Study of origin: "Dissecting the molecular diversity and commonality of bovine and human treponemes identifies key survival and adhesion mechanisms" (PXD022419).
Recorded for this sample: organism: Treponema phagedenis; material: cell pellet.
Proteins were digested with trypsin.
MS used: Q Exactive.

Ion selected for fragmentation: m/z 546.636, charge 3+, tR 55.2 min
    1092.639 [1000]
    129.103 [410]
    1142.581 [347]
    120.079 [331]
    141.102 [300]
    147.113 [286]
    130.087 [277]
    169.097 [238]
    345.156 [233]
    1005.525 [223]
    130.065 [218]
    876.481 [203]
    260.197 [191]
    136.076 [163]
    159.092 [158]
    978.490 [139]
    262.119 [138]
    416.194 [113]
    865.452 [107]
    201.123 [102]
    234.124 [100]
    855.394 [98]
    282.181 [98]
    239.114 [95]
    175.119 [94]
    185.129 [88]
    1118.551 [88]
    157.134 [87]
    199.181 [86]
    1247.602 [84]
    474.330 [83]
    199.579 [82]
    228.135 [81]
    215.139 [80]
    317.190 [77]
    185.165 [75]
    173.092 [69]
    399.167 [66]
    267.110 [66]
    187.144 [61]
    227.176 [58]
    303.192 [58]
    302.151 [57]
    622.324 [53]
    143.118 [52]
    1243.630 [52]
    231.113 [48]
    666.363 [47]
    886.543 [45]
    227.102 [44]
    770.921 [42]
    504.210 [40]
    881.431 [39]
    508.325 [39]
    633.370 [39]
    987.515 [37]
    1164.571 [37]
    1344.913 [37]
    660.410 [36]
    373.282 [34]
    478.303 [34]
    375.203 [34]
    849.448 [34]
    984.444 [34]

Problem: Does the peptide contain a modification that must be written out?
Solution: None to report.

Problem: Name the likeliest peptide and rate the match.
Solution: PALLTHESEWTLLK, 0.99

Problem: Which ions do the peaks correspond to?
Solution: 147.113 -> y1 +K, 260.197 -> y2 +L, 373.282 -> y3 +L, 187.144 -> y3²⁺, 474.330 -> y4 +T, 660.410 -> y5 +W, 876.481 -> y7 +SE, 1005.525 -> y8 +E, 1142.581 -> y9 +H, 1243.630 -> y10 +T, 622.324 -> y10²⁺, 770.921 -> y13²⁺ +ALL, 169.097 -> b2 +PA, 282.181 -> b3 +L, 633.370 -> b6 +LTH, 317.190 -> b6²⁺, 849.448 -> b8 +ES, 978.490 -> b9 +E, 1164.571 -> b10 +W, 129.103 -> y1-H2O, 130.087 -> y1-NH3, 987.515 -> y8-H2O, 478.303 -> b5-H2O, 1247.602 -> b11-H2O, 141.102 -> a2, 157.134 -> int. AL-CO, 185.129 -> int. AL, 199.181 -> int. LL-CO, 215.139 -> int. LT, 227.176 -> int. LL, 239.114 -> int. TH, 267.110 -> int. HE, 504.210 -> int. SEWT, 159.092 -> imm W

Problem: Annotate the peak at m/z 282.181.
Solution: Ion: b3. m/z: 282.181. Corresponds to the first 3 residues (PAL), charge 1+.

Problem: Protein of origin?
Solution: Arginine--tRNA ligase (argS, A0AAE6IVN8, Treponema phagedenis), residues 498 to 511.